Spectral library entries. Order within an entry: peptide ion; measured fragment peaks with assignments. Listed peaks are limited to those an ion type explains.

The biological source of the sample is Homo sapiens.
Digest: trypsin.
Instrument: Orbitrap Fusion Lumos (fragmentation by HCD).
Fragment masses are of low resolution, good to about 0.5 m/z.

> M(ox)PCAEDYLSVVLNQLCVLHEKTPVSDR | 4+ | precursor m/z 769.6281
120.1	22	a_1
136.1	20	imm Y
175.1	18	y_1
535.0	19	y_9++
573.3	23	y_5
692.6	29	y_12++
749.2	38	y_13++
802.4	16	y_7
813.1	23	y_14++
826.3	17	b_7
870.2	100	y_15++
917.6	24	y_16-H2O++
926.7	92	y_16++
931.6	19	y_8
976.2	57	y_17++
1008.4	28	b_9-H2O
1009.4	20	b_9-H2O M+1
1026.4	23	b_9
1068.6	27	y_9
P(correct): 0.90
Other possibilities: MP(ox)CAEDYLSVVLNQLCVLHEKTPVSDR: 0.05

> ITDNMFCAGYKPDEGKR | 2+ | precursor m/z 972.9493
175.2	40	y_1
215.2	14	b_2
360.3	30	y_3
444.3	23	b_4
489.3	62	y_4
490.3	13	y_4 M+1
575.3	21	b_5
701.4	100	y_6
702.4	29	y_6 M+1
751.6	19	y_13++
808.6	56	y_14++
829.5	45	y_7
830.5	17	y_7 M+1
866.2	40	y_15++
916.7	42	y_16++
963.8	25	parent-H2O++
992.5	20	y_8
1049.5	66	y_9
1050.5	35	y_9 M+1
1120.6	51	y_10
1121.5	24	y_10 M+1
1223.6	79	y_11
1224.5	45	y_11 M+1
1370.6	53	y_12
1371.6	32	y_12 M+1
P(correct): 0.99